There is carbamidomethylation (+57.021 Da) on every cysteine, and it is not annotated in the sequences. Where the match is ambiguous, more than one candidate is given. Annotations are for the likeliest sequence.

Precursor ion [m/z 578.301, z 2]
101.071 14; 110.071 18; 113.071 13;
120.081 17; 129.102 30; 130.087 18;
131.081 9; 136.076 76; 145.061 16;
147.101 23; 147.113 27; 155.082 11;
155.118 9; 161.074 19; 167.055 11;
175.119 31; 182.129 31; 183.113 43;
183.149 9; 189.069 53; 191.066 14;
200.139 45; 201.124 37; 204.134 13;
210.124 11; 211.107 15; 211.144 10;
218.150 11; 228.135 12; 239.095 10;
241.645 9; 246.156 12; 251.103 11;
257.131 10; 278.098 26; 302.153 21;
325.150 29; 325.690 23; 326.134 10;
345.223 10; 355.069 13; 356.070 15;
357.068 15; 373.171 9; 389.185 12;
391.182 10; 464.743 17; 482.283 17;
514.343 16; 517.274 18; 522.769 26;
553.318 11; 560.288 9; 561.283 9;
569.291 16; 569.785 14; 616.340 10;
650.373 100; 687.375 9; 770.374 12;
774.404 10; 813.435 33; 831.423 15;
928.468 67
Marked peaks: y1 +R at 175.119; y2 +A at 246.156; y3 +V at 345.223; y4 +H at 482.283; y5 +A at 553.318; y6 +P at 650.373; y6^2 at 325.690; y7 +Y at 813.435; y8 +D at 928.468; b2 +QV at 228.135; b2-H2O at 210.124; b2-NH3 at 211.107; b3-H2O at 325.150; b3-NH3 at 326.134; a1 at 101.071; a2 at 200.139; parent-H2O^2 at 569.291; parent-NH3^2 at 569.785; imm. H at 110.071; imm. Y at 136.076
Assignment: QVDYPAHVAR
P(correct): 0.99
Matched intensity: 43%; Source protein: EF-hand domain-containing protein (CHLRE_16g652400v5, A0A2K3CSY2); Residues: 324-333; Taxon: Chlamydomonas reinhardtii; Observed mass: 1154.587 Da

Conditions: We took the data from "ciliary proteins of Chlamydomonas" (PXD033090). The sample was prepared from Chlamydomonas reinhardtii. Recorded for this sample: strain: 21gr (CC-1690, mt+); genotype: wild type; material: cilia. Digestion protease: trypsin. The instrument was Q Exactive HF, and the fragmentation method was HCD.